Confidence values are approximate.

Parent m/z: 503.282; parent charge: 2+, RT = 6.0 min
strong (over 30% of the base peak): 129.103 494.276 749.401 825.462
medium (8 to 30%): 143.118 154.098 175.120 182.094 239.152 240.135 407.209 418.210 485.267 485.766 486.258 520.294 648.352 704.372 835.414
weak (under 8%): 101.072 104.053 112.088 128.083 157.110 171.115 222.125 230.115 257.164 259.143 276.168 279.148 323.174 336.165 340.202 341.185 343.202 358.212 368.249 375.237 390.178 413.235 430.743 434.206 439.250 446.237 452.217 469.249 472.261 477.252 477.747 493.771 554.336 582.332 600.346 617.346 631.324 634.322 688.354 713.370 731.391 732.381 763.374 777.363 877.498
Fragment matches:
101.072: a1
104.053: imm. M
112.088: imm. R-NH3
157.110: y1-H2O
175.120: y1
230.115: int TQ
239.152: b2-H2O
240.135: b2-NH3
257.164: b2
259.143: y2-NH3
276.168: y2
340.202: b3-H2O
341.185: b3-NH3
343.202: int TQL
358.212: b3
407.209: y3
430.743: y7-NH3(2+)
439.250: y7(2+)
494.276: p-H2O(2+)
520.294: y4
582.332: b5-NH3
631.324: y5-NH3
648.352: y5
713.370: b6-NH3
731.391: y6-H2O
732.381: y6-NH3
749.401: y6
877.498: y7
Ranked matches: {"QKTQLMTR": "high, 99%"}
Formula: C41H76N14O13S
Monoisotopic mass: 1004.5437 Da
Matched intensity: 62%
Bond coverage: 7 of 7
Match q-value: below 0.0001
Source protein: 4Fe4S-binding SPASM domain protein (DEACI_2036, A0A8S0WGU8)
Protein positions: 116-123
Organism: Acididesulfobacillus acetoxydans
Observed mass: 1004.549 Da

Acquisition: The biological source of the sample is Acididesulfobacillus acetoxydans. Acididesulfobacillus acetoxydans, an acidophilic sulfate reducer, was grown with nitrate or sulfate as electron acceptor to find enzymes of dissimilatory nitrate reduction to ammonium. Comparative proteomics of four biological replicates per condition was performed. Sample conditions: strain: DSM 29876; material: cells; medium: anoxic basal medium with glycerol and yeast extract; time: mid-exponential phase; treatment: nitrate as electron acceptor (20 mM nitrate). Protease for the digest: trypsin. Fragment spectra were generated by HCD and measured on Orbitrap Exploris 480.